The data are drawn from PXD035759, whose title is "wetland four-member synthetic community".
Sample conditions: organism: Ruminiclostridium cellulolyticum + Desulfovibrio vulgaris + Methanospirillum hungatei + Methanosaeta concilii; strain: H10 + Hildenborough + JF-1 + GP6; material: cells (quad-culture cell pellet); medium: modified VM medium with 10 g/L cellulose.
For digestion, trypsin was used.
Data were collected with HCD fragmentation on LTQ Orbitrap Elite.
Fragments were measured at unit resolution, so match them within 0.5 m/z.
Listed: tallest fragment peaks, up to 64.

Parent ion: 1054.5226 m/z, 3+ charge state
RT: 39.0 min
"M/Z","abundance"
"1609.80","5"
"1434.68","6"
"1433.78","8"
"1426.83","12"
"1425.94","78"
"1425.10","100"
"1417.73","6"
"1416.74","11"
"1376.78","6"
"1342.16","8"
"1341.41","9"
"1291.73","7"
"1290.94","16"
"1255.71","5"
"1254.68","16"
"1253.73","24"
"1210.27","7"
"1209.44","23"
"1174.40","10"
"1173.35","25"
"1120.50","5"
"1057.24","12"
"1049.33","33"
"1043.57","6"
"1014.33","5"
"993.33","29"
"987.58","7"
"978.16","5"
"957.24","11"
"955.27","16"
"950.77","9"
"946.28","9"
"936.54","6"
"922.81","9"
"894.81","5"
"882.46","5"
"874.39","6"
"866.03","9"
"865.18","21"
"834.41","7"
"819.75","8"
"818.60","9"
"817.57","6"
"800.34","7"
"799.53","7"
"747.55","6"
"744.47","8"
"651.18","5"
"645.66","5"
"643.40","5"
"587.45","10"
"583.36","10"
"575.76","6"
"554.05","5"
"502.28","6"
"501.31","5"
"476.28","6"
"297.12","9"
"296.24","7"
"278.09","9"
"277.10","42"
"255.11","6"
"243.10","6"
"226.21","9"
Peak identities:
643.40,y6
744.47,y7
1253.73,y12
1416.74,y13
865.18,y16^2+
922.81,y17^2+
1173.35,y21^2+
1425.10,y26^2+
583.36,b6
817.57,b8
1043.57,b10
1433.78,b13
955.27,b17^2+
1209.44,b22^2+
296.24,b3-H2O
297.12,b3-NH3
799.53,b8-H2O
1254.68,y12 iso1
1417.73,y13 iso1
1434.68,b13 iso1
Possible peptides:
- ANKPATYAPEFQDPSKYPSPLDTSQPVGR, fairly high
Mods: none
Calculated mass: 3160.5465 Da
Matched intensity: 40%
Backbone bonds with an ion: 10 of 28
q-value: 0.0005
Source protein: Endoglucanase F (celCCF, P37698)
Species: Ruminiclostridium cellulolyticum
Precursor neutral mass: 3160.546 Da
Peptide ends: one end was not made by the enzyme